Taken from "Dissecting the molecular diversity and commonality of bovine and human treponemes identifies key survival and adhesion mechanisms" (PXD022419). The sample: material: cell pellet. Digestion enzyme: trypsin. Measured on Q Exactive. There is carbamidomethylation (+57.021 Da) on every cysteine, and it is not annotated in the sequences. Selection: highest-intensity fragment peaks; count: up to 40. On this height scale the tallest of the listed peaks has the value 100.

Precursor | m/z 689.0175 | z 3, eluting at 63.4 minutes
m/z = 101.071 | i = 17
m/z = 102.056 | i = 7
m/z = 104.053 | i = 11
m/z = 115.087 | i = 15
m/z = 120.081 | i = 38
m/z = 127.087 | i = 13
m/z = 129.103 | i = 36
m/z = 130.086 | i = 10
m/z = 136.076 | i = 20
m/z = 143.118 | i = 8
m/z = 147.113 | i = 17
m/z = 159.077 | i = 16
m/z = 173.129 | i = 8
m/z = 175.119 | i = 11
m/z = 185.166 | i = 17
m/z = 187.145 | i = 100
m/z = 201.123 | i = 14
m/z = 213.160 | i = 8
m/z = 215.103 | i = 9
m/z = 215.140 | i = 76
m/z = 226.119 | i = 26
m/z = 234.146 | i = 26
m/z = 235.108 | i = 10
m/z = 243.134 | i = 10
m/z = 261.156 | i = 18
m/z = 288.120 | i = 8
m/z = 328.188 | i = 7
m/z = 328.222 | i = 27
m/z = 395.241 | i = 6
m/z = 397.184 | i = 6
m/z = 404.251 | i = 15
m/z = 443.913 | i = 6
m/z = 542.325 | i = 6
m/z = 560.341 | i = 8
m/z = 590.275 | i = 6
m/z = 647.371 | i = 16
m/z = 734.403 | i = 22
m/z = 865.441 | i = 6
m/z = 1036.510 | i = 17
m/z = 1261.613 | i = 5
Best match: TLLVDFDPQGNMSSGVGISK
Confidence: very high, 99%
Cleavages seen: 12 of 19
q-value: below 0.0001
Precursor neutral mass: 2064.031 Da
Residues whose order the peaks leave open: T1-L2, V4-D5, F6-D7, P8-Q9, G10-N11, G15-V16, G17-I18
What each peak is: 147.113 is y1 | 234.146 is y2 | 404.251 is y4 | 560.341 is y6 | 647.371 is y7 | 734.403 is y8 | 865.441 is y9 | 1036.510 is y11 | 1261.613 is y13 | 215.140 is b2 | 328.222 is b3 | 542.325 is b5 | 129.103 is y1-H2O | 130.086 is y1-NH3 | 187.145 is a2 | 173.129 is int(IS-CO) | 185.166 is int(LV-CO) | 201.123 is int(IS) | 213.160 is int(LV) | 215.103 is int(VD) | 226.119 is int(PQ) | 328.188 is int(LVD) | 397.184 is int(PQGN) | 101.071 is immonium Q | 104.053 is immonium M | 120.081 is immonium F